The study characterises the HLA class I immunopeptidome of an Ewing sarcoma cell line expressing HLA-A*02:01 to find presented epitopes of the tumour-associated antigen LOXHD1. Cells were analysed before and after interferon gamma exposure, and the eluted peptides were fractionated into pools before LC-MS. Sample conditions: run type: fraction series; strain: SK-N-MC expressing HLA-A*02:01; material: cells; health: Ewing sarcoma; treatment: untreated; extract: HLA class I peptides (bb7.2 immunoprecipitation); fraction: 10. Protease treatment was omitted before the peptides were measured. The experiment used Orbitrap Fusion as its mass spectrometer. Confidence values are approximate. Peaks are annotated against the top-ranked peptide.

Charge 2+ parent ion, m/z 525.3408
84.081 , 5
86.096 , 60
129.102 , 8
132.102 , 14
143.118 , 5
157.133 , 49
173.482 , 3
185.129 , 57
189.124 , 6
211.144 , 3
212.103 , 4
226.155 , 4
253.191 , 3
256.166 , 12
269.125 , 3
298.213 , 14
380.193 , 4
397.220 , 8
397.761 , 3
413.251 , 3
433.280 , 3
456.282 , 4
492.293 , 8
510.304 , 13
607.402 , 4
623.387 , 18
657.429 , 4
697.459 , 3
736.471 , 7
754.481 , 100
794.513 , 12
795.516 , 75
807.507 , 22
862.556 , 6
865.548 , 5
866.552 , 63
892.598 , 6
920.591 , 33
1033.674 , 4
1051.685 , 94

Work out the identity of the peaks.
132.10 y1; 189.12 y2; 456.28 y5; 697.46 y7; 794.51 y8; 397.76 y8^2; 865.55 y9; 433.28 y9^2; 185.13 b2; 256.17 b3; 157.13 a2; 84.08 imm(K-NH3); 86.10 imm(L/I)

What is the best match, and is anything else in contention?
ALAPKIGPLGL
Confidence: secure, 99%
Close rivals: none